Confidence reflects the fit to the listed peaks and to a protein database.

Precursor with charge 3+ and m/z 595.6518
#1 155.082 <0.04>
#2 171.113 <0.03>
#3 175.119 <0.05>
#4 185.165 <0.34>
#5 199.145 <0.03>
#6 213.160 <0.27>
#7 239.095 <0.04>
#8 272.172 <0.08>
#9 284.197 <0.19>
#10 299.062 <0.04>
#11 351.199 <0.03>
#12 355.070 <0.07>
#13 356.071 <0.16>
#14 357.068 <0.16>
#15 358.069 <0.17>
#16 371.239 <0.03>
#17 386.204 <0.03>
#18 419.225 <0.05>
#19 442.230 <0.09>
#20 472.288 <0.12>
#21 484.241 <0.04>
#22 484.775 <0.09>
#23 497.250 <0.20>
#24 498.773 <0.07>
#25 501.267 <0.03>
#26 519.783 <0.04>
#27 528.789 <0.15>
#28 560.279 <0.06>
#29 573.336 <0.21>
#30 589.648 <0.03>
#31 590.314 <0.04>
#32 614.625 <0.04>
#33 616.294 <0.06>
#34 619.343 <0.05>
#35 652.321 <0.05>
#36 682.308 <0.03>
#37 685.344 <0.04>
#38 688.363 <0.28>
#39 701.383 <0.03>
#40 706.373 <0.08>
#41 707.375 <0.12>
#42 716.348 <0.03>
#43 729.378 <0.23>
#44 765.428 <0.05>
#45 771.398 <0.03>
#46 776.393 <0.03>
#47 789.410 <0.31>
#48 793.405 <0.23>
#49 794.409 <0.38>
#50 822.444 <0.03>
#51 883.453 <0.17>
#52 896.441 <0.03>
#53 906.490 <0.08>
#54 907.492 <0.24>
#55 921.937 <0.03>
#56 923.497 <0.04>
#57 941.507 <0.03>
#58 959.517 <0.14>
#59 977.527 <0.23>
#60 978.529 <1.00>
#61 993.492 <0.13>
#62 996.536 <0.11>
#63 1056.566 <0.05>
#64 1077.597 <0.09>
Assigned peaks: y1 +R (175.12), y2 +P (272.17), y3 +V (371.24), y4 +T (472.29), y5 +T (573.34), y6 +D (688.36), y7 +T (789.41), y9 +GL (959.52), y10 +P (1056.57), y10 2+ (528.79), b4 (501.27), b5 +D (616.29), b6 +I (729.38), b8 +PG (883.45), b8 2+ (442.23), b9 +L (996.54), b9 2+ (498.77), y7-H2O 2+ (386.20), y9-H2O (941.51), y10-H2O 2+ (519.78), b4-NH3 (484.24), b9-H2O (978.53), a6 (701.38), p-H2O 3+ (589.65), internal-PG (155.08), internal-GL (171.11)
ID: K[+58.0055]GEKDIPGLTDTTVPR, toss-up, 45%; else KGEK[+58.0055]DIPGLTDTTVPR, long shot, 30%
Same sequence; the site is what is uncertain.
Measured neutral mass: 1783.934 Da

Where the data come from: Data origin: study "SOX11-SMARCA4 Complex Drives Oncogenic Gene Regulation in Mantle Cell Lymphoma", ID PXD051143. The sample was prepared from Homo sapiens. Sample conditions: strain: JVM2; material: nuclear protein extract; genotype: BioID2 only (control); treatment: doxycycline 0.1 ug/mL and biotin 50 uM; time: 24 h; extract: streptavidin pull-down of biotinylated proteins. Protein digestion was performed with trypsin. MS2 spectra: HCD, acquired on Orbitrap Fusion Lumos.